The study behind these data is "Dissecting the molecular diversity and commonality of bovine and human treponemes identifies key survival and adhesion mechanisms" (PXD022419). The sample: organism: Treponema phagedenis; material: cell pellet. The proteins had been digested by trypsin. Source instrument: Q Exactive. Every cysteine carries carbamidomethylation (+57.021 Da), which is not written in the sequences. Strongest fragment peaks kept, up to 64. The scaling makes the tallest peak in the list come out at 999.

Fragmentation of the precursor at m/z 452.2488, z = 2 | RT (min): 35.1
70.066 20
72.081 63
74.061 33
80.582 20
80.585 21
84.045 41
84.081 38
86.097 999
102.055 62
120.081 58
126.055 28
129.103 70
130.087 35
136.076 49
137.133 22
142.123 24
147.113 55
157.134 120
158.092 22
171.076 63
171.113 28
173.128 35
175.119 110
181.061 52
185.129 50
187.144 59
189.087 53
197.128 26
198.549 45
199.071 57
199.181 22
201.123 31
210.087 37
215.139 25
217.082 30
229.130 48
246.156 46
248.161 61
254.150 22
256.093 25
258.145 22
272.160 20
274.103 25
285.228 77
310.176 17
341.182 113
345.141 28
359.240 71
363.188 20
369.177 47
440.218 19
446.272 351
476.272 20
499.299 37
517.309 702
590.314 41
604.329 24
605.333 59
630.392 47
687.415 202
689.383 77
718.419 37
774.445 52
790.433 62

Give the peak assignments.
* 175.119 = y(1) +R
* 246.156 = y(2) +A
* 359.240 = y(3) +L
* 446.272 = y(4) +S
* 517.309 = y(5) +A
* 630.392 = y(6) +L
* 687.415 = y(7) +G
* 774.445 = y(8) +S
* 217.082 = b(2) +ES
* 274.103 = b(3) +G
* 158.092 = y(1)-NH3
* 229.130 = y(2)-NH3
* 499.299 = y(5)-H2O
* 199.071 = b(2)-H2O
* 256.093 = b(3)-H2O
* 369.177 = b(4)-H2O
* 440.218 = b(5)-H2O
* 102.055 = a(1)
* 189.087 = a(2)
* 157.134 = int(LA-CO)
* 171.113 = int(GL)
* 173.128 = int(SL-CO)
* 185.129 = int(LA)
* 201.123 = int(SL)
* 254.150 = int(LAS-H2O)
* 258.145 = int(SGL)
* 272.160 = int(LAS)
* 84.045 = imm. E-H2O
* 86.097 = imm. L/I

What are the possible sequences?
ESGLASLAR
Chance of being right: 99%
Also possible: none in contention

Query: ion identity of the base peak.
m/z 86.097, ion imm. L/I, the immonium ion of leucine or isoleucine.

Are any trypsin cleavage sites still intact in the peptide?
None.

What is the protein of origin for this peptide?
Ribosome-binding ATPase YchF (ychF, A0A7H8VQD1, Treponema phagedenis), residues 268 to 276.